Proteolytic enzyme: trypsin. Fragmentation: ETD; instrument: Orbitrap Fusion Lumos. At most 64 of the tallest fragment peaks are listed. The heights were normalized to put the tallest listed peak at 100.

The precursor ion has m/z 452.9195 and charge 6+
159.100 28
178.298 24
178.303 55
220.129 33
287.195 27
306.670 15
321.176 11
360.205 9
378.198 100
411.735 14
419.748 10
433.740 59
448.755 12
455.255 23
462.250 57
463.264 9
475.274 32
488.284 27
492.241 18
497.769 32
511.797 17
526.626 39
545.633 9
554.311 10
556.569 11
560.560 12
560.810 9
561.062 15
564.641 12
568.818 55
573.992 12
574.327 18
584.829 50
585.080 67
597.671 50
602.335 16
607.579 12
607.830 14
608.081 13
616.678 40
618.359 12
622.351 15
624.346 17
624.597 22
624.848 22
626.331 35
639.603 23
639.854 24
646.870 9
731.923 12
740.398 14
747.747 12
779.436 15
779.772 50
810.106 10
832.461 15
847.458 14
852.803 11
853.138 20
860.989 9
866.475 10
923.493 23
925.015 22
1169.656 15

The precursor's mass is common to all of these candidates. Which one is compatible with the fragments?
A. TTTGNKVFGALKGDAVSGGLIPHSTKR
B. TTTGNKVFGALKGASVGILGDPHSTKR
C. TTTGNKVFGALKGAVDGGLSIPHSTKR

C, sequence TTTGNKVFGALKGAVDGGLSIPHSTKR. How many c and z ions match? 24 for A, 22 for B and 32 for C.

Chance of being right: 99%
Identified fragments:
z1	159.100
c2	220.129
z2	287.195
z5 2+	306.670
c3	321.176
c7 2+	360.205
c4	378.198
z7 2+	411.735
c8 2+	433.740
z8 2+	455.255
c9 2+	462.250
z4	475.274
c15 3+	488.284
c5	492.241
c10 2+	497.769
z9 2+	511.797
c16 3+	526.626
c17 3+	545.633
c11 2+	554.311
c18 3+	564.641
z11 2+	568.818
z17 3+	573.992
z17 3+ isotope	574.327
z18 3+	597.671
c19 3+	602.335
z19 3+	616.678
c12 2+	618.359
z12 2+	626.331
c13 2+	646.870
c15 2+	731.923
z23 3+	779.436
c8	866.475
c9	923.493